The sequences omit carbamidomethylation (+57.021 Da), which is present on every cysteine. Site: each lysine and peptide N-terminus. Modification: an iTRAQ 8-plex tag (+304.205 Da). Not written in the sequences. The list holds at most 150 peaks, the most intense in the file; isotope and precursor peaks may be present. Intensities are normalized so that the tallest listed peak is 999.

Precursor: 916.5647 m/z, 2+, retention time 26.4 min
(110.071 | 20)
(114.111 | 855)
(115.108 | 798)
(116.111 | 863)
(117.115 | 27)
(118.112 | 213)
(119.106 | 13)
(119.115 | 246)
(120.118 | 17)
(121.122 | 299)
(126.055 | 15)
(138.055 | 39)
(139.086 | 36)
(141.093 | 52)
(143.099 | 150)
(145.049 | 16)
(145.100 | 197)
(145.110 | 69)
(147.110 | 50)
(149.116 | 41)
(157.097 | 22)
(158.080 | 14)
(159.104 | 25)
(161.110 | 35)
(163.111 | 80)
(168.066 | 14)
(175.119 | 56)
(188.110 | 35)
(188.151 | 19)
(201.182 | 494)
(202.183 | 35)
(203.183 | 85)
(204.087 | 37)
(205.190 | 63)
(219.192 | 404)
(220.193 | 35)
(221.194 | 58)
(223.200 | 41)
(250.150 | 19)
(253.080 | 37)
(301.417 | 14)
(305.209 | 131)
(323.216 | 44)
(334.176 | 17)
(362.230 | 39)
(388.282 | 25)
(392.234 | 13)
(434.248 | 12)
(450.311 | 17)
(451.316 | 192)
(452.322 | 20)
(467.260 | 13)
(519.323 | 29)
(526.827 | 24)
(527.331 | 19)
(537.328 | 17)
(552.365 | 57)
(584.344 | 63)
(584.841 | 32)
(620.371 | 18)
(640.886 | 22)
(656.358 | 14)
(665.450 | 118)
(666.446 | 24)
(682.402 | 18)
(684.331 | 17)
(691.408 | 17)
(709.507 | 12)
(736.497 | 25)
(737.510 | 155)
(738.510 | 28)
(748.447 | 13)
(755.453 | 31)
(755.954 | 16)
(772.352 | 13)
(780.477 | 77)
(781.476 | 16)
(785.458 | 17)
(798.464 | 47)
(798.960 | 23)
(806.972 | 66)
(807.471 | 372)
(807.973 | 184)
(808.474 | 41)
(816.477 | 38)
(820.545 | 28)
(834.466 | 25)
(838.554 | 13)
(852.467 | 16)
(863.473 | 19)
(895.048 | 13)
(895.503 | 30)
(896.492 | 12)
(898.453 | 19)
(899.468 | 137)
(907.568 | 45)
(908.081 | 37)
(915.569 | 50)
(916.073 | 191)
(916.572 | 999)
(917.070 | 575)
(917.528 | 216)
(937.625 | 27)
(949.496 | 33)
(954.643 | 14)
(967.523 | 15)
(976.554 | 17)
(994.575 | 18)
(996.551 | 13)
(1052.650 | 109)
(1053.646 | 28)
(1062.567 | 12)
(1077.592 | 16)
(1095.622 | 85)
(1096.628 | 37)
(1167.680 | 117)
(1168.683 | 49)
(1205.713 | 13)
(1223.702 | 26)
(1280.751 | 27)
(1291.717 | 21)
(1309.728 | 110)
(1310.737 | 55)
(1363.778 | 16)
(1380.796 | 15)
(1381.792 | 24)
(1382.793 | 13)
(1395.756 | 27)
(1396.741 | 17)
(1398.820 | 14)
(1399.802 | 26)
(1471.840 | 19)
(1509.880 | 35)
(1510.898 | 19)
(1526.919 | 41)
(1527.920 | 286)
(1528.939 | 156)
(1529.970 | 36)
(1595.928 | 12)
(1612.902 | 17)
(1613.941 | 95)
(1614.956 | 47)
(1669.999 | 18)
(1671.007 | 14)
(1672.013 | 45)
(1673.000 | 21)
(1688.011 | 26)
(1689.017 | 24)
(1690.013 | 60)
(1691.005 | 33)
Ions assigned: 451.316 is y(1) +K, 552.365 is y(2) +T, 665.450 is y(3) +L, 780.477 is y(4) +D, 895.503 is y(5) +D, 994.575 is y(6) +V, 1095.622 is y(7) +T, 737.510 is b(1) +K, 838.554 is b(2) +T, 937.625 is b(3) +V, 1052.650 is b(4) +D, 526.827 is b(4)^2, 1167.680 is b(5) +D, 584.344 is b(5)^2, 1280.751 is b(6) +L, 640.886 is b(6)^2, 691.408 is b(7)^2 +T, 976.554 is y(6)-18, 820.545 is b(2)-18, 682.402 is b(7)-18^2, 709.507 is a(1), 907.568 is parent-18^2, 305.209 is cleaved tag, 114.111 is reporter, 115.108 is reporter, 116.111 is reporter, 117.115 is reporter, 118.112 is reporter, 119.106 is reporter, 119.115 is reporter, 120.118 is reporter, 121.122 is reporter, 452.322 is y(1) isotope, 527.331 is b(4)^2 isotope, 584.841 is b(5)^2 isotope, 738.510 is b(1) isotope, 781.476 is y(4) isotope, 1053.646 is b(4) isotope, 1096.628 is y(7) isotope, 1168.683 is b(5) isotope
First choice: KTVDDLTK (prob. 99%)
Modified residues: only the fixed ones
Molecular formula: C60[13C]21H142N19[15N]3O24
Precursor mass error: -1.9 ppm
Backbone bonds with an ion: 7 of 7
Source protein: Hemolymph clottable protein (C7M84_016267, A0A423SNP0)
Protein positions: 330-337
Taxon: Penaeus vannamei
Residues whose order the peaks leave open: none

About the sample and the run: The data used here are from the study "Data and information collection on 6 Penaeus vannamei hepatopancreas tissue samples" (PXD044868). The analysed material came from Penaeus vannamei. The sample: material: hepatopancreas; treatment: white spot syndrome virus infection; time: 12 h post infection. Proteolysis was carried out with trypsin. MS instrument: Q Exactive HF.